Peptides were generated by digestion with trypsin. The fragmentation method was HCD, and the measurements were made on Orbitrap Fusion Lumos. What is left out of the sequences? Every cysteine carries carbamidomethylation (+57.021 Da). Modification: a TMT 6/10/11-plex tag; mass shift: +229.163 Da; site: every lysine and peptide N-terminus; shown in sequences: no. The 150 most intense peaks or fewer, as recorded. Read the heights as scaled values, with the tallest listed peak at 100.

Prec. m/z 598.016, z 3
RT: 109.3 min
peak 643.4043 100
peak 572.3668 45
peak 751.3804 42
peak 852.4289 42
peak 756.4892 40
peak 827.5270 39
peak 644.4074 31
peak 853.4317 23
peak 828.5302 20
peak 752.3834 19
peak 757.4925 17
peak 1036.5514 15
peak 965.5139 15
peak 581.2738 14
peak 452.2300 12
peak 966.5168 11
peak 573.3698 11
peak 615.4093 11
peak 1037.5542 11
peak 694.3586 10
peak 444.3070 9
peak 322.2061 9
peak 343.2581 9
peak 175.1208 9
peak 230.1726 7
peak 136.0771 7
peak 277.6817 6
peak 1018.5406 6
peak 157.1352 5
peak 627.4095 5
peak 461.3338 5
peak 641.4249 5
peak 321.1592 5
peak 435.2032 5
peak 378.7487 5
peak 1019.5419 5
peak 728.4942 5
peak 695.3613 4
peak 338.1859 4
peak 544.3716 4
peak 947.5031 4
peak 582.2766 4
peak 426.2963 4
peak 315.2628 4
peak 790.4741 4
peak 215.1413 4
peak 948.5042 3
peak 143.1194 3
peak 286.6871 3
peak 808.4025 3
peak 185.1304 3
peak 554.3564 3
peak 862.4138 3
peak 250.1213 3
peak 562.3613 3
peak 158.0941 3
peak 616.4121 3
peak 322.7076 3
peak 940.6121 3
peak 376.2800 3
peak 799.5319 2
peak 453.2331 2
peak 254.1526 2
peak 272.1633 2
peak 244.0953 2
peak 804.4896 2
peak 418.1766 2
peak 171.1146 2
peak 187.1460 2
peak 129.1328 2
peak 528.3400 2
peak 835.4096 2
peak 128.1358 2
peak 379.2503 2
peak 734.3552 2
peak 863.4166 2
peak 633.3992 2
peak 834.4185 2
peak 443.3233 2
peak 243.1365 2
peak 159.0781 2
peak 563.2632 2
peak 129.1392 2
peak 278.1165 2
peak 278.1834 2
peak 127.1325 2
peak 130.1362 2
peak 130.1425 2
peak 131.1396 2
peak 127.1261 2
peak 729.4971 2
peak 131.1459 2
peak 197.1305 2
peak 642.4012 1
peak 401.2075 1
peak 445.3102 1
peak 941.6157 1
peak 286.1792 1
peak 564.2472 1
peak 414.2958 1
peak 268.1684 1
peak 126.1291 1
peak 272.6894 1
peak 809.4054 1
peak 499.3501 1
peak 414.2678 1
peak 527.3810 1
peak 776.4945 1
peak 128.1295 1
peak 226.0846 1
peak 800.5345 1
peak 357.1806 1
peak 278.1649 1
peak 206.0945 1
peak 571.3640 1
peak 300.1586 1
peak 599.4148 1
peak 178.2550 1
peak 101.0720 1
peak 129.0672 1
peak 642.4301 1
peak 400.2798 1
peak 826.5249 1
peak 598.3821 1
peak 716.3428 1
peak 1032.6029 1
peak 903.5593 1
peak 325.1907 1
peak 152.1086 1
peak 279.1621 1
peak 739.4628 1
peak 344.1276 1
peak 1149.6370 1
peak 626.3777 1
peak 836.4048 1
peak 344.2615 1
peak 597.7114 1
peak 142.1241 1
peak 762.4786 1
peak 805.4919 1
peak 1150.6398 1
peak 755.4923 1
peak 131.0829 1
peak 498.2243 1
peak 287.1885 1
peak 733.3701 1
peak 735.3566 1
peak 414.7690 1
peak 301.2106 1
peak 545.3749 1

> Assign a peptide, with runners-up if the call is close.
ITQALALTGLENYR
Conf.: secure

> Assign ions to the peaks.
immonium Q: 101.07
reporter: 126.13
reporter: 127.13
reporter: 127.13
reporter: 128.13
reporter: 128.14
reporter: 129.13
reporter: 129.14
reporter: 130.14
reporter: 130.14
internal TG-CO: 131.08
reporter: 131.14
reporter: 131.15
immonium Y: 136.08
internal GL-CO: 143.12
internal AL-CO: 157.14
y1-NH3: 158.09
internal TG: 159.08
internal GL: 171.11
y1: 175.12
internal AL: 185.13
internal LT-CO: 187.15
internal LT-H2O: 197.13
internal LT: 215.14
internal EN-H2O: 226.08
whole tag: 230.17
internal LE: 243.14
internal EN: 244.10
internal NY-CO: 250.12
internal LTG-H2O: 254.15
internal ALT-H2O: 268.17
internal LTG: 272.16
internal NY: 278.12
internal ALT: 286.18
internal GLE: 300.16
a1: 315.26
y2-NH3: 321.16
y2: 338.19
b1: 343.26
b1 isotope: 344.26
internal LEN: 357.18
internal TGLE: 401.21
b2-H2O: 426.30
y3-NH3: 435.20
b2: 444.31
b2 isotope: 445.31
y3: 452.23
y3 isotope: 453.23
a3: 544.37
a3 isotope: 545.37
b3-H2O: 554.36
y4-H2O: 563.26
y4-NH3: 564.25
b3: 572.37
b3 isotope: 573.37
y4: 581.27
y4 isotope: 582.28
a4: 615.41
a4 isotope: 616.41
b4-NH3: 626.38
b4: 643.40
b4 isotope: 644.41
y5: 694.36
y5 isotope: 695.36
a5: 728.49
a5 isotope: 729.50
y6-H2O: 733.37
y6-NH3: 734.36
y6-NH3 isotope: 735.36
b5-NH3: 739.46
y6: 751.38
y6 isotope: 752.38
b5: 756.49
b5 isotope: 757.49
a6: 799.53
a6 isotope: 800.53
b6: 827.53
b6 isotope: 828.53
y7-H2O: 834.42
y7-NH3: 835.41
y7: 852.43
y7 isotope: 853.43
b7: 940.61
b7 isotope: 941.62
y8-H2O: 947.50
y8-H2O isotope: 948.50
y8: 965.51
y8 isotope: 966.52
y9-H2O: 1018.54
y9-H2O isotope: 1019.54
y9: 1036.55
y9 isotope: 1037.55
y10: 1149.64
y10 isotope: 1150.64